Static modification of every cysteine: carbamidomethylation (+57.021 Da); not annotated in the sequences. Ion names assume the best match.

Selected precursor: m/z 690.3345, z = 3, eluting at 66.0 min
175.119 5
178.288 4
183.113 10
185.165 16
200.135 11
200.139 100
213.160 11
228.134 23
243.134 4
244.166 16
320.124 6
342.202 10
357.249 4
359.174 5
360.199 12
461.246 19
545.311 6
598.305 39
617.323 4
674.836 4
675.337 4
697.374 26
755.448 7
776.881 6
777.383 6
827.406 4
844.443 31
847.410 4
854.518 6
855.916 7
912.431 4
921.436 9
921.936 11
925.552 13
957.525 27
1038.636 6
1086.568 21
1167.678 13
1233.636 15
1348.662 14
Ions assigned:
175.119  y1
360.199  y4
461.246  y5
598.305  y6
697.374  y7
844.443  y8
957.525  y9
1086.568  y10
1233.636  y11
617.323  y11^2
1348.662  y12
674.836  y12^2
776.881  y14^2
827.406  y15^2
855.916  y16^2
921.436  y17^2
228.134  b2
359.174  b3
847.410  y16-17^2
912.431  y17-18^2
200.139  a2
243.134  int(EL)
320.124  int(GFD)
675.337  y12^2 13C
777.383  y14^2 13C
921.936  y17^2 13C
Rank 1: NIMGTGFDFELFVHTGAGR
Certainty: almost certain, 99%
Share of listed intensity explained: 76%; Observed mass: 2067.982 Da; Stretches of unproven order: N1-I2, G6-F7, G16-G18

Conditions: Derived from Escherichia coli. The study develops and validates false-discovery-rate estimation for protein-protein interactions identified by crosslinking mass spectrometry in E. coli. In this dataset, complexes affinity-purified from E. coli K12 strains with endogenously SPA-tagged RpoB, NusG or YacL were crosslinked with the photoactivatable crosslinker sulfo-SDA. Crosslinked peptides were separated by size exclusion and acquired per fraction in duplicate injections to map the binding site of YacL on RNA polymerase. Protein digestion was performed with trypsin. Mass spectrometer used: Orbitrap Fusion Lumos.